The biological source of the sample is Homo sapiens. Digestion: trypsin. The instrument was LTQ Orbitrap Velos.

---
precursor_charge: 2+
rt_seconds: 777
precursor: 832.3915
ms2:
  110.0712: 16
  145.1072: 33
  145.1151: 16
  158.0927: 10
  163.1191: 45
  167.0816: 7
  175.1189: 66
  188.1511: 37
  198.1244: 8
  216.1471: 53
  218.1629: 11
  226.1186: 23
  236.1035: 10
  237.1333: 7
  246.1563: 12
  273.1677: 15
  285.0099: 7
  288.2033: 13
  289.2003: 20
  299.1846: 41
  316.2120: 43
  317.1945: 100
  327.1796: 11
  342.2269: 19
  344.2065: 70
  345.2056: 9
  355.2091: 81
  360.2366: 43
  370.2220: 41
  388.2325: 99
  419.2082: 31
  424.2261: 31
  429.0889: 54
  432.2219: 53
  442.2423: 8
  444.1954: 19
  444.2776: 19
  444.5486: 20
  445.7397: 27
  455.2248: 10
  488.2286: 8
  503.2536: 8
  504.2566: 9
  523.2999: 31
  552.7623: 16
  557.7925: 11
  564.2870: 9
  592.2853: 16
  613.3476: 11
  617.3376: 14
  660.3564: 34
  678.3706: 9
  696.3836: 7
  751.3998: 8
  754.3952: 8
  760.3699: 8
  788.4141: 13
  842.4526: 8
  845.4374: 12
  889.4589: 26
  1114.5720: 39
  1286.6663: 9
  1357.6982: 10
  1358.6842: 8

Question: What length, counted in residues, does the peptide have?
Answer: The peptide has 13 residues.

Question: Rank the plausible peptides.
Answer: [+144.1021]-ATAPQTQHVS[+79.9663]PM[+15.9949]R, probability 98%

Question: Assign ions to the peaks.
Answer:
110.0712: immonium H
158.0927: y1-NH3
175.1189: y1
188.1511: a1
216.1471: b1
289.2003: a2
299.1846: b2-H2O
317.1945: b2
355.2091: y3-CH4SO
360.2366: a3
370.2220: b3-H2O
388.2325: b3
419.2082: y3
455.2248: internal-PQTQ
488.2286: y4-H3PO4
592.2853: internal-PQTQH
613.3476: b5
696.3836: b6-H2O
842.4526: b7

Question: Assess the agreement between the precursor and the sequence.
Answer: The error is +0.8 ppm, given a calculated m/z of 832.3908.

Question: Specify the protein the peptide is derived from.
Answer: Elongation factor 1-delta (EEF1D, P29692), residues 124 to 136.

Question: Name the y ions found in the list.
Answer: y1 and y3.

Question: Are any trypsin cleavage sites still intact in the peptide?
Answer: No missed sites.